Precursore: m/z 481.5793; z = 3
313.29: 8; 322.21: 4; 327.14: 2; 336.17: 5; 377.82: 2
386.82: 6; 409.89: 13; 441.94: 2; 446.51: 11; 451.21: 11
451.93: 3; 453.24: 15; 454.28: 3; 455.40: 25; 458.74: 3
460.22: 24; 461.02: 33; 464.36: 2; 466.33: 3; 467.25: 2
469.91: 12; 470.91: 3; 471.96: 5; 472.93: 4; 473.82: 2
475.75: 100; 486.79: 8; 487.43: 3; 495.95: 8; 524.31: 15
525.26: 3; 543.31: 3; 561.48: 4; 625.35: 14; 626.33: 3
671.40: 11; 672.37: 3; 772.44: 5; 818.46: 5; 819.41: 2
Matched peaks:
y5++ 313.29
y2 322.21
b5++ 336.17
y6++ 386.82
b6++ 409.89
y7++ or b7-H2O++ 451.21
y3 453.24
y3 iso1 454.28
b7++ 460.22
parent-H2O+++ 475.75
b8++ 495.95
y4 524.31
b4 543.31
b9++ 561.48
y5 625.35
y5 iso1 626.33
b5 671.40
b5 iso1 672.37
y6 772.44
b6 818.46
b6 iso1 819.41
Call: (cam)-RISEQFTAMFR [70%]

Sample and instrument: The sample was sourced from Mus musculus. The digest was prepared with trypsin. For these measurements the instrument was Orbitrap Fusion ETD and fragmentation was done by CID. Fragment masses are of low resolution, good to about 0.5 m/z.